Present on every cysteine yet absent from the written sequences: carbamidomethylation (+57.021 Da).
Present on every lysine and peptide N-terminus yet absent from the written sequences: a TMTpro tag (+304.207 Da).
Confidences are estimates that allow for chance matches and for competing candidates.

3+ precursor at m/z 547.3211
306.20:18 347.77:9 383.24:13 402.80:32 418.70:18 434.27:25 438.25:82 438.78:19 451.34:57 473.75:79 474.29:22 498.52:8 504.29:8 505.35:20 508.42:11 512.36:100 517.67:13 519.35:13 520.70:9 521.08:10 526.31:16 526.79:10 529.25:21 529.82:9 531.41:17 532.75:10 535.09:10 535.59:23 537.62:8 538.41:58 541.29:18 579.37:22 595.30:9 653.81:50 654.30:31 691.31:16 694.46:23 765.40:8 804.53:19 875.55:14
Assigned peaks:
- y(1), 451.34
- y(2), 579.37
- y(3), 694.46
- y(3)^2+, 347.77
- y(4), 765.40
- y(4)^2+, 383.24
- y(5)^2+, 418.70
- b(2), 505.35
- b(5), 804.53
- b(5)^2+, 402.80
- b(6), 875.55
- b(6)^2+, 438.25
- b(7)^2+, 473.75
- b(8)^2+, 531.41
- b(9)^2+, 595.30
Peptide call: AESVIAADQK (prob. 99%)
Monoisotopic mass: 1638.9438 Da
Mass error: -1.4 ppm
Matched intensity: 44%
Bonds covered: 6 of 9
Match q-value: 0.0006
Measured neutral mass: 1638.941 Da
Peptide ends: one end was not made by the enzyme
Residues whose order the peaks leave open: A1-E2, S3-I5

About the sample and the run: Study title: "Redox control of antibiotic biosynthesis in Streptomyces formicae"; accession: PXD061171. Material from Streptomyces formicae was analysed. Sample details: material: whole-cell biomass; medium: SFM agar; time: 5 days growth. The digestion used trypsin. MS instrument: Orbitrap Eclipse | fragmentation: CID. Fragment masses are of low resolution, good to about 0.5 m/z.